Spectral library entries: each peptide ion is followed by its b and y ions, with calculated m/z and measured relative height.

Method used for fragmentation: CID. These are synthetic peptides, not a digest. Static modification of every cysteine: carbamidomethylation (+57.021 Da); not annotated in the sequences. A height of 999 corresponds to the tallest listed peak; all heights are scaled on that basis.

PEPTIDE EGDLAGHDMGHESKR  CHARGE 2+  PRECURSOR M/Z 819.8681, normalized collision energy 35
	302.098/14 b3
	390.246/168 y3
	398.167/6 b8++
	463.687/5 b9++
	486.219/16 b5
	519.289/115 y4
	543.241/6 b6
	548.751/79 y9++
	577.262/416 y10++
	656.347/94 y5
	669.323/685 y12++
	680.300/219 b7
	713.369/330 y6
	726.836/274 y13++
	755.347/447 y14++
	795.327/605 b8
	844.409/999 y7
	926.367/133 b9
	959.436/556 y8
	983.389/87 b10
	1096.495/155 y9
	1120.448/100 b11
	1153.517/484 y10
	1224.554/125 y11
	1249.490/101 b12
	1337.638/27 y12
	1464.617/182 b14

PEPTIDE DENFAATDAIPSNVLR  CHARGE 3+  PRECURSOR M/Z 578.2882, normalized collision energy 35
	175.119/5 y1
	194.139/1 y3++
	245.077/15 b2
	251.161/9 y4++
	288.203/11 y2
	343.203/999 y6++
	359.120/9 b3
	387.271/8 y3
	435.264/4 y8++
	492.777/15 y9++
	543.301/9 y10++
	578.820/1 y11++
	588.346/46 y5
	614.338/3 y12++
	648.262/1 b6
	685.399/761 y6
	744.894/14 y14++
	798.483/7 y7
	809.415/1 y15++
	869.520/5 y8
	935.374/15 b9
	984.547/1 y9
	1048.458/54 b10

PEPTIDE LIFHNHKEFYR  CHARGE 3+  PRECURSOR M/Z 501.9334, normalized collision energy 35
	175.119/7 y1
	227.175/56 b2
	243.129/2 y3++
	256.155/3 b4++
	307.650/1 y4++
	313.176/1 b5++
	338.182/5 y2
	371.698/40 y5++
	374.244/6 b3
	381.706/6 b6++
	440.227/19 y6++
	445.753/66 b7++
	485.251/46 y3
	497.249/6 y7++
	510.275/5 b8++
	511.303/6 b4
	565.778/108 y8++
	583.809/5 b9++
	614.293/204 y4
	625.346/5 b5
	639.312/999 y9++
	665.341/10 b10++
	695.854/84 y10++
	742.388/18 y5
	762.405/22 b6
	879.447/8 y6
	890.500/1 b7
	993.490/12 y7
	1130.549/1 y8

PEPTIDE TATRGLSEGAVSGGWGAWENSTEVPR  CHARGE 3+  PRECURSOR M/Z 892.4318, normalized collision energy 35
	250.645/1 y4++
	272.172/88 y2
	274.140/4 b3
	344.193/10 b7++
	371.240/126 y3
	430.241/21 b4
	437.225/10 b9++
	466.228/31 y8++
	472.743/39 b10++
	487.262/23 b5
	500.283/51 y4
	522.278/11 b11++
	559.267/54 y9++
	565.794/50 b12++
	594.304/22 b13++
	600.346/40 b6
	601.330/117 y5
	622.815/22 b14++
	623.297/21 y11++
	687.378/34 b7
	688.362/111 y6
	715.855/18 b15++
	716.336/105 y12++
	744.365/79 b16++
	773.358/36 y14++
	779.884/150 b17++
	802.405/152 y7
	816.421/119 b8
	816.874/119 y15++
	866.408/71 y16++
	872.924/201 b18++
	873.442/201 b9
	930.437/25 y18++
	931.448/101 y8
	937.445/87 b19++
	944.480/46 b10
	994.466/79 b20++
	994.958/79 y19++
	1037.983/68 b21++
	1038.474/98 y20++
	1043.548/107 b11
	1088.506/52 b22++
	1117.527/99 y9
	1123.527/10 y22++
	1130.580/48 b12
	1153.028/629 b23++
	1187.601/36 b13
	1188.564/124 y10
	1201.578/20 y23++
	1202.562/999 b24++
	1244.623/43 b14
	1245.586/119 y11
	1251.088/37 b25++
	1252.102/16 y24++
	1287.620/10 y25++
	1430.702/38 b15
	1431.665/13 y12
	1487.724/24 b16
	1488.687/11 y13
	1545.708/15 y14
	1558.761/27 b17
	1632.740/5 y15
	1744.840/3 b18

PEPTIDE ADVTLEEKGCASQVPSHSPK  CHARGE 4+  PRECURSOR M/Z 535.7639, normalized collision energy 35
	166.102/1 y3++
	187.071/52 b2
	218.119/1 y6+++
	244.166/5 y2
	251.141/3 y7+++
	278.148/1 y5++
	286.140/45 b3
	326.674/24 y6++
	331.198/4 y3
	346.517/5 y10+++
	387.187/59 b4
	399.861/2 y11+++
	418.868/1 y12+++
	440.238/12 y8++
	443.729/9 b8++
	461.566/24 y13+++
	468.257/10 y4
	472.240/25 b9++
	500.271/52 b5
	504.581/89 y14+++
	519.272/52 y10++
	547.595/198 y15+++
	552.255/8 b10++
	555.289/5 y5
	585.289/529 y16+++
	599.288/17 y11++
	627.798/38 y12++
	629.314/21 b6
	631.290/10 b12++
	651.995/999 y18+++
	652.341/999 y6
	665.314/5 b19+++
	690.337/84 y19+++
	695.319/23 b13++
	744.854/6 b14++
	751.410/13 y7
	756.367/10 y14++
	758.357/18 b7
	793.380/1 b15++
	820.888/13 y15++
	877.431/3 y16++
	879.468/1 y8
	886.452/5 b8
	905.425/1 b17++
	943.473/3 b9
	948.941/1 b18++
	977.489/1 y18++
	1103.504/1 b10
	1174.541/1 b11
	1254.590/1 y12

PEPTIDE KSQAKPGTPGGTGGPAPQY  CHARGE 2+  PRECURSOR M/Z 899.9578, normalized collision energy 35
	310.140/20 y2
	344.193/17 b3
	407.193/468 y3
	415.230/83 b4
	448.253/1 b9++
	478.230/14 y4
	505.275/1 b11++
	543.325/490 b5
	575.282/53 y5
	584.309/5 b13++
	612.820/4 b14++
	632.304/41 y6
	640.378/28 b6
	661.347/9 b15++
	689.325/53 y7
	696.865/71 b16++
	697.399/73 b7
	728.365/11 y16++
	745.392/45 b17++
	790.373/25 y8
	792.394/36 y17++
	798.447/469 b8
	809.421/337 b18++
	835.910/122 y18++
	847.394/48 y9
	895.500/1 b9
	904.416/6 y10
	952.521/36 b10
	1001.469/720 y11
	1009.543/45 b11
	1102.516/41 y12
	1110.590/78 b12
	1159.538/37 y13
	1167.612/85 b13
	1224.633/121 b14
	1256.591/999 y14
	1321.686/22 b15
	1384.686/76 y15
	1392.723/790 b16
	1455.723/36 y16
	1489.776/6 b17
	1583.781/8 y17
	1617.834/1 b18
	1670.813/17 y18

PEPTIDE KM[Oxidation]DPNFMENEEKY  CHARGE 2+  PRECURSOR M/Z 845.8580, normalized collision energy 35
	276.138/21 b2
	310.176/84 y2
	375.168/10 b6++
	391.165/308 b3
	406.177/3 y6++
	439.219/67 y3
	488.217/6 b4
	505.210/11 b8++
	545.232/3 y8++
	562.231/7 b9++
	568.261/19 y4
	602.253/39 y9++
	602.260/39 b5
	626.752/24 b10++
	650.779/34 y10++
	682.304/195 y5
	691.274/48 b11++
	708.293/9 y11++
	749.329/134 b6
	755.321/138 b12++
	781.811/104 y12++
	811.347/109 y6
	880.369/130 b7
	942.387/139 y7
	1009.412/187 b8
	1089.456/64 y8
	1123.455/54 b9
	1203.499/25 y9
	1252.497/204 b10
	1300.551/999 y10
	1381.540/349 b11
	1415.578/115 y11
	1509.635/3 b12
	1562.614/73 y12

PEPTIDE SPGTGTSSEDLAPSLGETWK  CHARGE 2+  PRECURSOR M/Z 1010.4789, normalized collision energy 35
	333.192/8 y2
	343.161/4 b4
	400.183/3 b5
	434.240/26 y3
	501.230/11 b6
	551.301/1 y10++
	563.282/13 y4
	588.262/10 b7
	620.304/100 y5
	673.335/2 y12++
	675.294/5 b8
	716.851/1 y13++
	733.388/35 y6
	760.367/3 y14++
	804.337/26 b9
	810.891/2 y15++
	820.420/45 y7
	839.402/7 y16++
	889.926/16 y17++
	917.473/999 y8
	918.437/85 y18++
	919.364/121 b10
	966.963/70 y19++
	988.510/354 y9
	1032.448/53 b11
	1101.594/150 y10
	1103.485/223 b12
	1200.538/7 b13
	1216.621/129 y11
	1287.570/11 b14
	1345.663/71 y12
	1400.654/45 b15
	1432.695/94 y13
	1457.675/9 b16
	1519.728/90 y14
	1586.718/25 b17
	1620.775/36 y15
	1677.797/56 y16
	1687.766/23 b18
	1778.844/6 y17
	1835.866/21 y18
	1873.845/18 b19

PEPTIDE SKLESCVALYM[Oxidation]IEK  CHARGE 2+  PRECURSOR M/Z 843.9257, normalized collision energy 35
	276.155/14 y2
	329.218/23 b3
	389.239/20 y3
	438.218/3 b8++
	442.233/3 y7++
	458.261/45 b4
	491.768/3 y8++
	536.275/70 y4
	545.293/19 b5
	571.783/6 y9++
	576.292/11 b10++
	615.299/8 y10++
	649.810/18 b11++
	699.338/142 y5
	705.324/38 b6
	706.352/12 b12++
	736.362/12 y12++
	770.873/14 b13++
	800.410/46 y13++
	804.392/109 b7
	812.422/999 y6
	875.429/55 b8
	883.459/178 y7
	982.528/82 y8
	988.513/107 b9
	1142.558/76 y9
	1151.577/80 b10
	1229.590/196 y10
	1298.612/24 b11
	1358.633/112 y11
	1411.696/33 b12
	1471.717/121 y12
	1540.739/47 b13